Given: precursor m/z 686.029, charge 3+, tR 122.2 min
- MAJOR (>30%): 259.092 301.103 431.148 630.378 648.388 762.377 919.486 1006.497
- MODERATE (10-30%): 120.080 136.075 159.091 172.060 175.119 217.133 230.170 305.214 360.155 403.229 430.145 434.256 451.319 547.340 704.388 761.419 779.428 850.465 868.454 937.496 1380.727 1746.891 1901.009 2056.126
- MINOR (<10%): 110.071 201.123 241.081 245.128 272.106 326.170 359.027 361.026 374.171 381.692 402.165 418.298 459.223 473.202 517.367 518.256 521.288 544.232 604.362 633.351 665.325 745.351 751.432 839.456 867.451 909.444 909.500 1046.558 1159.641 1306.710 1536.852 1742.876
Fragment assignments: 175.119 y1, 403.229 y3, 518.256 y4, 665.325 y5, 762.377 y6, 381.692 y6^2, 909.444 y7, 1006.497 y8, 434.256 b1, 547.340 b2, 648.388 b3, 779.428 b4, 850.465 b5, 937.496 b6, 745.351 y6-NH3, 630.378 b3-H2O, 761.419 b4-H2O, 919.486 b6-H2O, 751.432 a4, 909.500 a6, 201.123 int. SL, 217.133 int. PF-CO, 245.128 int. PF, 360.155 int. PFD, 459.223 int. PFDV, 120.080 F immonium, 305.214 whole tag
Shortlist:
1. (tmtpro)-ELTMASLPFPFDVER | secure
PTMs: a TMTpro tag on the N-terminus | Explained intensity: 55% | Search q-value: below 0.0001 | Stretches of unproven order: V13-E14

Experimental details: Taxon: Mus musculus. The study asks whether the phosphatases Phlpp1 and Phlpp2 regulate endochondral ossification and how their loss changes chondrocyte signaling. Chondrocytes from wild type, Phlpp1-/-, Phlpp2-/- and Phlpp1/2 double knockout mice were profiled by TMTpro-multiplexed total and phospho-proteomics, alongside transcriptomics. The sample: material: chondrocytes; extract: total protein (unenriched); fraction: 09. Cleaved with trypsin. The experiment used Orbitrap Fusion Lumos as its mass spectrometer.